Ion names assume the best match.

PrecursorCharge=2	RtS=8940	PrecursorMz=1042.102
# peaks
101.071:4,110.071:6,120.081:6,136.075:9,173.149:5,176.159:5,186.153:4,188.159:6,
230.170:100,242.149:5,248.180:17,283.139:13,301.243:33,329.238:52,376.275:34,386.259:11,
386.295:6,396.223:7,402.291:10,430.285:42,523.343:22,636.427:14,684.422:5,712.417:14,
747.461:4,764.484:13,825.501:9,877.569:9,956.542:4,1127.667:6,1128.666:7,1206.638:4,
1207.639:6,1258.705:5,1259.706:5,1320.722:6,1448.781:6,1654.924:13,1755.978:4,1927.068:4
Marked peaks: 376.275 = y1 +K(+229.16), 523.343 = y2 +F, 636.427 = y3 +L, 764.484 = y4 +Q, 877.569 = y5 +I, 1127.667 = y7 +SY, 1258.705 = y8 +M, 329.238 = b1 +(+229.16)-V, 430.285 = b2 +T, 712.417 = b5 +PGQ, 825.501 = b6 +L, 956.542 = b7 +M, 1206.638 = b9 +SY, 747.461 = y4-NH3, 301.243 = a1, 402.291 = a2, 684.422 = a5, 242.149 = int. QL, 283.139 = int. PGQ, 396.223 = int. PGQL, 101.071 = imm Q, 120.081 = imm F, 136.075 = imm Y, 230.170 = whole tag, 1128.666 = y7 13C, 1207.639 = b9 13C, 1259.706 = y8 13C
Proposed peptide: (+229.16)-VTPGQLMSYIQLFK(+229.16)
Probability correct: 0.99
Modifications: a TMT 6/10/11-plex tag on the N-terminus and a TMT 6/10/11-plex tag on K14
Molecular formula: C92[13C]8H161N19[15N]2O24S
Protein: Sec1 family domain-containing protein 2 (Scfd2, Q8BTY8)

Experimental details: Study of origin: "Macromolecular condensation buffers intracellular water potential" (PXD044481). Derived from Mus musculus. Sample details: material: primary lung fibroblasts; tmt channels: control, hypoosmotic, hyperosmotic, low temperature, high temperature (duplicates) mixed in one run. The digesting enzyme was trypsin. The mass spectrometer used was Q Exactive, with HCD as the fragmentation method.